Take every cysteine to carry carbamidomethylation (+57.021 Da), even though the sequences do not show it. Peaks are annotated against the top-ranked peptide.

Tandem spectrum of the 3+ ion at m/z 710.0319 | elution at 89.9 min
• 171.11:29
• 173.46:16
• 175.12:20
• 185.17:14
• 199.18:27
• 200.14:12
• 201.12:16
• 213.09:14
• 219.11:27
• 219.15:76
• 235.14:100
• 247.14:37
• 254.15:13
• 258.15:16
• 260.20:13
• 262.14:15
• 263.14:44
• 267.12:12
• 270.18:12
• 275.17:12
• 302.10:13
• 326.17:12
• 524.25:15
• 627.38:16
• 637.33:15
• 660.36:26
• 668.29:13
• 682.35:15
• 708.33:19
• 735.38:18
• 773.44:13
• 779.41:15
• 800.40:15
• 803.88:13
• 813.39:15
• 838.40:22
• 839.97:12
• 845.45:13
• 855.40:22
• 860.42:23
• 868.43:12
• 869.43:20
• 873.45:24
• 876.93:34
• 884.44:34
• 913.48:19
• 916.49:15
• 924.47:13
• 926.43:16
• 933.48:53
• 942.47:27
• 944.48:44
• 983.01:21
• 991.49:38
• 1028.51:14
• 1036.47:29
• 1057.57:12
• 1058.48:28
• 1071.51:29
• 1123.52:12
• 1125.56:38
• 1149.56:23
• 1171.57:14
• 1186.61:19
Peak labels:
- 235.14: a2
- 262.14: y2
- 263.14: b2
- 682.35: internal-PRDEAI
- 779.41: y6
- 845.45: a7
- 868.43: y14-17^2
- 873.45: b7
- 876.93: y14^2
- 884.44: b14^2
- 916.49: a8
- 933.48: y15^2
- 942.47: y7
- 944.48: b8
- 983.01: y16^2
- 991.49: b16^2
- 1057.57: b9
- 1071.51: y8
- 1186.61: b10
Possible identities:
#1 YVLPRDEAIEYFRDVDK (0.99)
Elemental formula: C97H146N24O30
Monoisotopic mass: 2127.0637 Da
Cleavages seen: 11 of 16
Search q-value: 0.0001
Organism: Fusobacterium nucleatum
Order taken from the database: P4-E7, F12-D14
Probable second peptide in the scan: YMPDLYLGYER (2+, m/z 710.34): y1 175.12, y4 524.25, y5 637.33, y6 800.40, y7 913.48, y8 1028.51, y9 1125.56

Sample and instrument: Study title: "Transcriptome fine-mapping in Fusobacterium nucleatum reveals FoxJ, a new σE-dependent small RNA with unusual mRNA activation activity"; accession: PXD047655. The analysed material came from Fusobacterium nucleatum subsp. nucleatum ATCC 23726. Sample details: strain: ATCC 23726; material: cells; genome: NZ_CP028109.1. Proteins were subjected to digestion with trypsin. Tandem mass spectra were obtained on Orbitrap Fusion by means of HCD fragmentation.